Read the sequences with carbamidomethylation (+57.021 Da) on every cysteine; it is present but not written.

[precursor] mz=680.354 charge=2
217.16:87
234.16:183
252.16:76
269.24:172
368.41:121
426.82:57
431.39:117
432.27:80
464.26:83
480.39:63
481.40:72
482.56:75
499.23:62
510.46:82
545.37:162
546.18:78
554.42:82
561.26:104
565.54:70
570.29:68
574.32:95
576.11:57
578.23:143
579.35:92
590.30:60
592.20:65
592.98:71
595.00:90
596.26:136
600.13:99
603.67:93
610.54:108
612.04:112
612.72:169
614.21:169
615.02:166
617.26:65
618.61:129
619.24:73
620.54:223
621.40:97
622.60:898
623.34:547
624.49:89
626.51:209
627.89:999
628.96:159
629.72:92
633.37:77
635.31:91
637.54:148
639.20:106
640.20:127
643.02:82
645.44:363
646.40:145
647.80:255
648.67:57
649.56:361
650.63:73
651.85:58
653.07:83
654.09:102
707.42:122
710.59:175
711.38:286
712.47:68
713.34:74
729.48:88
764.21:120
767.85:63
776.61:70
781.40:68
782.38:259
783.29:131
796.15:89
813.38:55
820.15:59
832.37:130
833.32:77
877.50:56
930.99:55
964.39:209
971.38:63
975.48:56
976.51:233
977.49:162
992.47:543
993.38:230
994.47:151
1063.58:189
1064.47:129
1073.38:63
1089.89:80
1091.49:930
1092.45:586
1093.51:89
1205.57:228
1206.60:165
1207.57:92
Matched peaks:
269.24,y2 +NK[Label:13C(6)15N(2)]
368.41,y3 +V
481.40,y4 +I
649.56,y6 +AP
596.26,b5
711.38,b6 +D
782.38,b7 +A
992.47,b9 +PI
1091.49,b10 +V
1205.57,b11 +N
252.16,y2-NH3
975.48,b9-NH3
1063.58,a10
650.63,y6 M+1
712.47,b6 M+1
783.29,b7 M+1
993.38,b9 M+1
1092.45,b10 M+1
1206.60,b11 M+1
Best hit: DGQER[Label:13C(6)15N(4)]DAPIVNK[Label:13C(6)15N(2)]
Posterior probability: 99%
Calculated mass: 1358.6909 Da | Bonds covered: 7 of 11 | Protein match: Fibronectin (FN1, P02751) | Residues: 1158-1169 | Protein's organism: Homo sapiens | Residues the ladder does not order: D1-R5

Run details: organism=Homo sapiens. Conditions of this sample: strain: RPE-1; material: cell lysate; extract: GFP nanotrap immunoprecipitation; silac channels: GFP (light), GFP-SNX3 (medium), GFP-SNX12 (heavy). The protease here was trypsin. The fragmentation method was CID, and the measurements were made on LTQ Orbitrap Velos. Fragment tolerance: 0.5 m/z.